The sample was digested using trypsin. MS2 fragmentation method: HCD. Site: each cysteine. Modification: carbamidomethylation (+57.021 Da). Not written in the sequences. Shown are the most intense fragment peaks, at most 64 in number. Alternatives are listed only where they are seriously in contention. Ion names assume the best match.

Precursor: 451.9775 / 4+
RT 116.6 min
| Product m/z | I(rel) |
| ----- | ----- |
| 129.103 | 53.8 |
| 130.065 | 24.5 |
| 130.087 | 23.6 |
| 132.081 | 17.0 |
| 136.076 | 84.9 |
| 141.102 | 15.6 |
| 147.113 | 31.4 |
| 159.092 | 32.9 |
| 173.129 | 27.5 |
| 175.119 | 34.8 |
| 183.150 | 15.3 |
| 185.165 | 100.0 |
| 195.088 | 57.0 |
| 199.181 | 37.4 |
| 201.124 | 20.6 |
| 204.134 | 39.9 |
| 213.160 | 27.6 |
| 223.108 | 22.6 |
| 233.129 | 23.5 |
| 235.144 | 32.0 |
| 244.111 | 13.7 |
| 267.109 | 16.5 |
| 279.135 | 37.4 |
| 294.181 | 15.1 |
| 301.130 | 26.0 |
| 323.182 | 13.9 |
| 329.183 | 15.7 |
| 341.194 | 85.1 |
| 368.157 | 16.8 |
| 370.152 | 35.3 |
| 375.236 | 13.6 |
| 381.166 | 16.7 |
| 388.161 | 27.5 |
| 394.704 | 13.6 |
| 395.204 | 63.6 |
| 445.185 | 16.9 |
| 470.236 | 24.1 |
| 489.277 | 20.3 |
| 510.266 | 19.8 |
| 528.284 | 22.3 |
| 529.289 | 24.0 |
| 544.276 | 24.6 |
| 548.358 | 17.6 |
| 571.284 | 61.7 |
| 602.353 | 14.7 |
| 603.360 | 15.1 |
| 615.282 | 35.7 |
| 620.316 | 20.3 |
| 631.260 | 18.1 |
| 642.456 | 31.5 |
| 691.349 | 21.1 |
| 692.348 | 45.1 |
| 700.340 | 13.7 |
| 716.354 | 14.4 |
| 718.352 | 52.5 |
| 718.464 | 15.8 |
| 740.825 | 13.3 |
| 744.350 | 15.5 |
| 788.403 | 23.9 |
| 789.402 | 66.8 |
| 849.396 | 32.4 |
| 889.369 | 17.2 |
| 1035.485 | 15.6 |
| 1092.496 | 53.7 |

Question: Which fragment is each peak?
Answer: y1-H2O at 129.103, y1-NH3 at 130.087, Imm-Y at 136.076, y1 at 147.113, Imm-W at 159.092, a2 at 185.165, y2 at 204.134, b2 at 213.160, y3-H2O at 323.182, y3 at 341.194, int(TEH) at 368.157, int(SYH-H2O) at 370.152, int(HGW) at 381.166, int(SYH) at 388.161, int(SYHG) at 445.185, y4 at 470.236, b9^2 at 544.276, y5 at 571.284, y10^2 at 615.282, y6-H2O at 700.340, y6 at 718.352, y7 at 849.396, y9 at 1092.496

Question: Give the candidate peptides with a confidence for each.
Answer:
#1 VLLSYHGWMFTEHGK	99%

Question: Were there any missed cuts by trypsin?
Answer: No, none.

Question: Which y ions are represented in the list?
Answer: y1, y2, y3, y4, y5, y6, y7, y9 and y10.

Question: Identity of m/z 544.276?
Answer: m/z 544.276 is identified as b9^2, representing the first 9 residues (VLLSYHGWM), charge 2+.

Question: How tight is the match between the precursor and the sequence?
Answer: Theory gives m/z 451.9764; the error is then +2.3 ppm.